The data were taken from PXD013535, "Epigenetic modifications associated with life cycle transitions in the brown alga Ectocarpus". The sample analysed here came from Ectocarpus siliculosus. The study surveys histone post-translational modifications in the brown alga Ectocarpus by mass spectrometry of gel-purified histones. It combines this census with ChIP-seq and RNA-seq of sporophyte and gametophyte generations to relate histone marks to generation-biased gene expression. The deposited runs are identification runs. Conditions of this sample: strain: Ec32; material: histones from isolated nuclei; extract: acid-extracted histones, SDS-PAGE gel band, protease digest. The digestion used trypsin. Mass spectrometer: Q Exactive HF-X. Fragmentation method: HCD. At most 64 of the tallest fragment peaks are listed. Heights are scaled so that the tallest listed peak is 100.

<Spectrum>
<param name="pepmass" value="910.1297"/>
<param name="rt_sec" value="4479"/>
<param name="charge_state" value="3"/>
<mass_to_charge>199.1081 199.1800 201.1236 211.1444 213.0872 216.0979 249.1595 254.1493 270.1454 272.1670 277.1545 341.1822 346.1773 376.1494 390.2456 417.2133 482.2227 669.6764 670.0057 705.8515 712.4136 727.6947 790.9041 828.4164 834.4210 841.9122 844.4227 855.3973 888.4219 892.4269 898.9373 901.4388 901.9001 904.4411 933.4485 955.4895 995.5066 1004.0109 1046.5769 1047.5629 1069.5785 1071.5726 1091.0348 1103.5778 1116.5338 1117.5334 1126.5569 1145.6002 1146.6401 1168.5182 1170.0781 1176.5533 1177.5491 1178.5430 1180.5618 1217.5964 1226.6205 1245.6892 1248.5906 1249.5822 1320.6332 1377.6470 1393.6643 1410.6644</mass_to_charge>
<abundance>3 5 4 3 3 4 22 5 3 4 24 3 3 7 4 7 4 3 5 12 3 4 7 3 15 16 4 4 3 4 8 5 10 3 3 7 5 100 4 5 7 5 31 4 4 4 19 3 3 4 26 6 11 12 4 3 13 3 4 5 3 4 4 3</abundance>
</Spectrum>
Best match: LYLSAC(pam)PLESGIPEDVEEGRLNPR
P(correct): 90%
Competing matches: none close
Mods: propionamide on C6
Elemental formula: C118H190N32O40S
Monoisotopic mass: 2727.3538 Da
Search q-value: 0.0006
Species: Ectocarpus siliculosus
Observed mass: 2727.367 Da
Residues whose order the peaks leave open: L1-Y2, G11-I12, P13-D15, V16-E18, G19-N22, P23-R24
Ions assigned: {"201.12": "internal LS", "211.14": "internal PL", "249.16": "a2", "272.17": "y2", "277.15": "b2", "390.25": "b3", "705.85": "y12^2+", "712.41": "y6", "790.90": "y14^2+", "834.42": "y15^2+", "898.94": "y16^2+", "904.44": "precursor-NH3^3+", "955.49": "y17^2+", "995.51": "y18-NH3^2+", "1004.01": "y18^2+", "1069.58": "y9", "1091.03": "y19^2+", "1117.53": "y20-H2O^2+", "1126.56": "y20^2+", "1170.08": "y21^2+", "1217.60": "y22-H2O^2+", "1226.62": "y22^2+", "1393.66": "y12-NH3"}